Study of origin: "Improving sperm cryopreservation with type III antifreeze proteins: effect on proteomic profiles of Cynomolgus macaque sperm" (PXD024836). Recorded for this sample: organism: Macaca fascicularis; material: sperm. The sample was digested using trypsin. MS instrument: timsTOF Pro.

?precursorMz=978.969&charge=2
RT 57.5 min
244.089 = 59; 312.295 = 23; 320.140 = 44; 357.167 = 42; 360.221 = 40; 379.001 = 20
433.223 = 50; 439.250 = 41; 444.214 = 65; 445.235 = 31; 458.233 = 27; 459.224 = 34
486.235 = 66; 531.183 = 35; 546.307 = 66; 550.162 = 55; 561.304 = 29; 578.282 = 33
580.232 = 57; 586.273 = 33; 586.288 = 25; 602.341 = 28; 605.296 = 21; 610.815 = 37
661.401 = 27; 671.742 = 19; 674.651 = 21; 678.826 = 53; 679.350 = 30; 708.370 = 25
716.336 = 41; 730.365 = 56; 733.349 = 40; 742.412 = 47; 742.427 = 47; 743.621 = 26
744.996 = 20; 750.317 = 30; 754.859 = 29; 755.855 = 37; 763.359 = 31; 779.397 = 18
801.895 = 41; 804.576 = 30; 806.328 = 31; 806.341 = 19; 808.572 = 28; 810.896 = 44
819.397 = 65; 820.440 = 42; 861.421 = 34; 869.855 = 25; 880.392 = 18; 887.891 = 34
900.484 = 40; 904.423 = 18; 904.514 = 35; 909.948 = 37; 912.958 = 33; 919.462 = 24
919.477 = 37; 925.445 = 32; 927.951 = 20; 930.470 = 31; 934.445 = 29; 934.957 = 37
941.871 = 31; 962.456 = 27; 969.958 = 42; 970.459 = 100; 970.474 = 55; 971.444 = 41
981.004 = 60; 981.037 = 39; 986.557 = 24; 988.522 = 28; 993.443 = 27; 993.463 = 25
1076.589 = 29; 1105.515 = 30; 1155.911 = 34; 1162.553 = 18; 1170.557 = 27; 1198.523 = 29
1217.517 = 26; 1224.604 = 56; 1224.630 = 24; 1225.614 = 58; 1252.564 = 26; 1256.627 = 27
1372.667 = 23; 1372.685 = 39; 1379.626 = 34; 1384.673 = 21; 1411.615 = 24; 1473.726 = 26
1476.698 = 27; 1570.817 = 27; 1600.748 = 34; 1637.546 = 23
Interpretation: DQLQTFSEEHPVLLTEA (99%)
Modified residues: none
Chemical formula: C86H133N21O31
Monoisotopic mass: 1955.9476 Da
Precursor neutral mass: 1955.923 Da
Assigned peaks:
y3	320.140
y4	433.223
y5	546.307
y7	742.427
y11	1224.604
y14	1600.748
b2	244.089
b3	357.167
b5	586.288
b6	733.349
b12	1411.615
b14++	819.397
b16++	934.445
y16-NH3++	912.958
b14-NH3++	810.896
b15-NH3++	861.421
b16-H2O++	925.445
prec-H2O++	969.958
prec-NH3++	970.474
y11 13C	1225.614